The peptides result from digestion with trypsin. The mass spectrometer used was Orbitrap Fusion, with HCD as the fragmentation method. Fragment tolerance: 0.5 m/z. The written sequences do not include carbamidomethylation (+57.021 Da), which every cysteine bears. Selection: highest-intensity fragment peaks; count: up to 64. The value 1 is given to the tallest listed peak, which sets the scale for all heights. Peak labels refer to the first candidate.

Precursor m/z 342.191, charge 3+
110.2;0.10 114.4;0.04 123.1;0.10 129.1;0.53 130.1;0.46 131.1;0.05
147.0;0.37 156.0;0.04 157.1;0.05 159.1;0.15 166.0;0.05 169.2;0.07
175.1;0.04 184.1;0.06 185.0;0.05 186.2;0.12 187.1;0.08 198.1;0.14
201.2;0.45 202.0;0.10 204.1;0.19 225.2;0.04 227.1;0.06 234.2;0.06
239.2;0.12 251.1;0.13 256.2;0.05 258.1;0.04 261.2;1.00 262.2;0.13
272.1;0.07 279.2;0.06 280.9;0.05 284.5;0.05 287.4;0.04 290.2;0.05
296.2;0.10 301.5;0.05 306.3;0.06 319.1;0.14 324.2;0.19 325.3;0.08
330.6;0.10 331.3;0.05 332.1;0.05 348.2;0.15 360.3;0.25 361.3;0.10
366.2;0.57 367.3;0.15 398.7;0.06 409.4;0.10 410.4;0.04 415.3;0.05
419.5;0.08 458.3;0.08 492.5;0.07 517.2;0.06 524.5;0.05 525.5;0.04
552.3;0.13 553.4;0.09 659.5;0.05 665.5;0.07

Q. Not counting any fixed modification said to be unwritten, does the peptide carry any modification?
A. No reportable modification.

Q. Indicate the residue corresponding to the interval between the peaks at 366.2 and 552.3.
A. The gap is 186.1, which matches tryptophan (W), residue mass 186.1.

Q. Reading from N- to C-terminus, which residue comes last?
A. Lysine, symbol K.

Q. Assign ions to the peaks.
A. 110.2 = imm H | 129.1 = y1-H2O | 147.0 = y1 | 159.1 = imm W | 186.2 = y2-H2O | 201.2 = a2 | 204.1 = y2 | 261.2 = y3 | 324.2 = b5-H2O(2+) | 330.6 = y6(2+) | 348.2 = b3-H2O | 360.3 = y4 | 366.2 = b3 | 367.3 = b3+i | 552.3 = b4 | 659.5 = y6

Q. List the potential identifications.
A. DIHWIVGGK
Certainty: 99%